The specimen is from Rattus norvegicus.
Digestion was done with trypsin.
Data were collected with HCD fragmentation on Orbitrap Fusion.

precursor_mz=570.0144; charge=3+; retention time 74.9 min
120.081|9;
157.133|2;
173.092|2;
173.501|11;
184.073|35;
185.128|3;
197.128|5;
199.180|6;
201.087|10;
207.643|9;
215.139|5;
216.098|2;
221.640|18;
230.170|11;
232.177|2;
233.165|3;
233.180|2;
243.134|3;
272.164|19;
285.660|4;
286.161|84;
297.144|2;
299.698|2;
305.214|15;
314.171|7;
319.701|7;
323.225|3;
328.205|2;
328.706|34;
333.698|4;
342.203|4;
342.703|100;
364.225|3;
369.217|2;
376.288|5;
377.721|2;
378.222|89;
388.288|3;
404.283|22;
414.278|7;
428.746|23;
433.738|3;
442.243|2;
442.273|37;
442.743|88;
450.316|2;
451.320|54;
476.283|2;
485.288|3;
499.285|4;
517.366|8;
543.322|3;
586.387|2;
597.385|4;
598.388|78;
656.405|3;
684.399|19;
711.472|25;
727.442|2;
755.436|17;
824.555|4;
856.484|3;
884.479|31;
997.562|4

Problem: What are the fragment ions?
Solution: 342.703 -> b3(2+), 378.222 -> b4(2+), 442.743 -> b5(2+), 286.161 -> b2(2+), 598.388 -> y2, 451.320 -> y1, 442.273 -> b1, 884.479 -> b5, 711.472 -> y3, 684.399 -> b3, 221.640 -> b1(2+), 755.436 -> b4, 305.214 -> intact tag, 201.087 -> AE internal, 120.081 -> imm F, 414.278 -> a1, 314.171 -> ELA internal, 215.139 -> EL-CO internal, 499.285 -> b6(2+), 333.698 -> b3-H2O(2+), 824.555 -> y4, 997.562 -> b6, 656.405 -> a3, 543.322 -> a2, 243.134 -> EL internal, 433.738 -> b5-H2O(2+), 856.484 -> a5, 185.128 -> LA internal, 369.217 -> b4-H2O(2+), 299.698 -> y2(2+), 157.133 -> LA-CO internal, 173.092 -> AE-CO internal, 727.442 -> a4

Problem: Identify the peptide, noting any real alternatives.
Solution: [TMTpro]-HELAEIIFK[TMTpro]
Reliability: confident, 99%

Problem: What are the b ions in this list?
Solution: b1, b2, b3, b4, b5 and b6.

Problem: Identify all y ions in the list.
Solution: y1, y2, y3 and y4.